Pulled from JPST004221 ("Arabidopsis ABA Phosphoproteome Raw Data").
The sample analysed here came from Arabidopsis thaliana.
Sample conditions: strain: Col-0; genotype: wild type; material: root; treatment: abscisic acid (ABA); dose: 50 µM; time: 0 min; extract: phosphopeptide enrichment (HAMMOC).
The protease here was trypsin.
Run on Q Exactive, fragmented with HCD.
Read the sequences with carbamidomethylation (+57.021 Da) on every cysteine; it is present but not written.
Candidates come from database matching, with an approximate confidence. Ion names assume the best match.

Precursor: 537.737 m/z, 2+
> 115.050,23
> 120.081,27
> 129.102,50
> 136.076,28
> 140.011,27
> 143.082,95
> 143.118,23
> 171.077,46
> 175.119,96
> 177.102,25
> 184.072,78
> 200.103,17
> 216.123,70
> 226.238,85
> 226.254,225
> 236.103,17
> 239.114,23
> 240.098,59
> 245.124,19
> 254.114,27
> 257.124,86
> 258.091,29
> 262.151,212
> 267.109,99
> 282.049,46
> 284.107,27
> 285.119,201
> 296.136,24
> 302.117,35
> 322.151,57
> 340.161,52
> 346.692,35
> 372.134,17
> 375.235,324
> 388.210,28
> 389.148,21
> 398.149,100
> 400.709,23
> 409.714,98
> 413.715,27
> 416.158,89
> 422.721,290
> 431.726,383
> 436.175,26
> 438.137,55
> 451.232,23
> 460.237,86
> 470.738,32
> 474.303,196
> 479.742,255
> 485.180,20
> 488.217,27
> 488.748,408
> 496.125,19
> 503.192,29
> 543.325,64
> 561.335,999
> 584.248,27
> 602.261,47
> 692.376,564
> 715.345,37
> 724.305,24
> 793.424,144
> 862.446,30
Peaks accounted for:
ion	m/z
y1+ +R	175.119
y2+ +S	262.151
y3+ +L	375.235
y4+ +V	474.303
y5+ +S	561.335
y6+ +M	692.376
y6++	346.692
y7+ +T	793.424
b2+ +GG	115.050
b3+ +S[+79.9663]	282.049
y2-NH3+	245.124
y5-H2O+	543.325
y7-H2O++	388.210
y8-H3PO4+	862.446
y8-H3PO4++	431.726
y9-H3PO4++	460.237
b3-H3PO4+	184.072
b4-H3PO4+	285.119
b5-H3PO4+	416.158
b5-H2O+	496.125
b6-H3PO4+	503.192
b7-H3PO4+	602.261
b8-H3PO4+	715.345
prec-H3PO4++	488.748
Best hit: GGS[+79.9663]TMSVLSR (confidence 0.99)
Modifications: phosphorylation on S3
Formula: C39H72N13O18PS
Calculated monoisotopic mass: 1073.4577 Da
Matched intensity: 64%
Bonds covered: 8 of 9
Order not shown by the fragments: none